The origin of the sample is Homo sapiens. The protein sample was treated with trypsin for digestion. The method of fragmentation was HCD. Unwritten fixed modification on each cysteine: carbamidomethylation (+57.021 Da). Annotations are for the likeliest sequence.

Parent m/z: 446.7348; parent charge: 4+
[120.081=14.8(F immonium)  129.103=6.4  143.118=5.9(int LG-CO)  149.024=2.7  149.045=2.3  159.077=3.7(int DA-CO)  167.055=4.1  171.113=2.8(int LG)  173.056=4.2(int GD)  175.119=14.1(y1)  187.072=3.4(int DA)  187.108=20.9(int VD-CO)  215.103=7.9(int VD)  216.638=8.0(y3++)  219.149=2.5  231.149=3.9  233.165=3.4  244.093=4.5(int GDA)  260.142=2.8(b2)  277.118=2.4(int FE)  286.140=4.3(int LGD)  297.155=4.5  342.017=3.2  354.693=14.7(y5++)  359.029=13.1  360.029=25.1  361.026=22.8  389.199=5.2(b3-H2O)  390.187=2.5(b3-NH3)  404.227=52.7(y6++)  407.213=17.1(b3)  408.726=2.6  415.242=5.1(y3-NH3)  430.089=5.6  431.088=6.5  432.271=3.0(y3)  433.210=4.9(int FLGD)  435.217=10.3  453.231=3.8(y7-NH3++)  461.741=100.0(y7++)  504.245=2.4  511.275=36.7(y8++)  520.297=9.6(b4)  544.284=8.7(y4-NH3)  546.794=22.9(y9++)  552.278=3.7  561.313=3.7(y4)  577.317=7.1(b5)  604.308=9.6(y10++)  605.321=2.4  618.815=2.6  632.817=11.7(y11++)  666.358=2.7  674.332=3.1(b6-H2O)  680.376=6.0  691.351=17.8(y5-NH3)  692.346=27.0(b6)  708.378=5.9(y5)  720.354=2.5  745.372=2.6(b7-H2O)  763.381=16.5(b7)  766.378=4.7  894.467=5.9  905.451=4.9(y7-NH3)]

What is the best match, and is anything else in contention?
KMFLGDAVDVFETRR
Confidence: 99%
Not ruled out: none

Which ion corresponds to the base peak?
Peak at m/z 461.741, assigned y7++: the last 7 residues (DVFETRR), charge 2+.